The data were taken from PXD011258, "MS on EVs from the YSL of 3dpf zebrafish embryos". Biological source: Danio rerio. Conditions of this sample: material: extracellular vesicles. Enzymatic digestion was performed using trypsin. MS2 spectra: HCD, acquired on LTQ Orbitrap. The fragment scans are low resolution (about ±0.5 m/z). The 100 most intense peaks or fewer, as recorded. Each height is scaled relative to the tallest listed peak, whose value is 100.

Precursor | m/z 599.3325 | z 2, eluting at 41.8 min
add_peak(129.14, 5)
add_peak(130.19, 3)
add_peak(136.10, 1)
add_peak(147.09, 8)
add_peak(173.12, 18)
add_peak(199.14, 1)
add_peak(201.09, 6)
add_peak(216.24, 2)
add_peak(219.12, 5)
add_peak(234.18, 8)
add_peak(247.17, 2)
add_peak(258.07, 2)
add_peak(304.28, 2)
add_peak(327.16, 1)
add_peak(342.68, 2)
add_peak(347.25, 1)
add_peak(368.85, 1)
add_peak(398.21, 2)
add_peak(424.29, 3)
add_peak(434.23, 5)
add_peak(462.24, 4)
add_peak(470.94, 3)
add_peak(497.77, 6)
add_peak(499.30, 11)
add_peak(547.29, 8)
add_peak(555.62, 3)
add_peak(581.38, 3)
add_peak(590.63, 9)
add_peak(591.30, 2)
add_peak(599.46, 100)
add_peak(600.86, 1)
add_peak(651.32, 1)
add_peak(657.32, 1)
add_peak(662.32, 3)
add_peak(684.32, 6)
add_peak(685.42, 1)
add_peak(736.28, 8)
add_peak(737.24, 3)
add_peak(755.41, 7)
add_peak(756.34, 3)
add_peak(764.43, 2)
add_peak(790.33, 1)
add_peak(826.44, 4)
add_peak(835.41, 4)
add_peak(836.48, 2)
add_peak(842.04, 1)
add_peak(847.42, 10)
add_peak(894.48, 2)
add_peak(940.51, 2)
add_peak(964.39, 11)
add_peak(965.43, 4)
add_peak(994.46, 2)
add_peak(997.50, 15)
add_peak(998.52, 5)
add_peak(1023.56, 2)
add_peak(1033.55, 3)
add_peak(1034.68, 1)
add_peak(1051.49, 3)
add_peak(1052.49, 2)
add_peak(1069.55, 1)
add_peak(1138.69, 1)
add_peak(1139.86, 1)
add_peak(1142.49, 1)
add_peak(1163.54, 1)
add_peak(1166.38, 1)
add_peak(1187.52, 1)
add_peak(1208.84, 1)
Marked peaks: 129.14 y1-H2O | 147.09 y1 | 173.12 a2 | 201.09 b2 | 258.07 b3 | 342.68 y6²⁺ | 347.25 y3 | 434.23 y4 | 470.94 y9²⁺ | 499.30 y10²⁺ | 547.29 y5 | 590.63 prec-H2O²⁺ | 591.30 prec-NH3²⁺ | 651.32 b7 | 684.32 y6 | 685.42 y6 iso1 | 755.41 y7 | 756.34 y7 iso1 | 764.43 b8 | 826.44 y8 | 940.51 y9 | 997.50 y10 | 998.52 y10 iso1 | 1023.56 a11 | 1033.55 b11-H2O | 1034.68 b11-H2O iso1 | 1051.49 b11 | 1052.49 b11 iso1
Best hit: SLGNAAHLSSIK (fairly confident); or SLGNAAHLSISK (doubtful)
Monoisotopic mass: 1196.6513 Da
Mass error: -0.7 ppm
Intensity explained: 40%
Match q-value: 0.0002
Organism: Danio rerio
Neutral mass: 1196.650 Da
Stretches of unproven order: S1-L2, S10-I11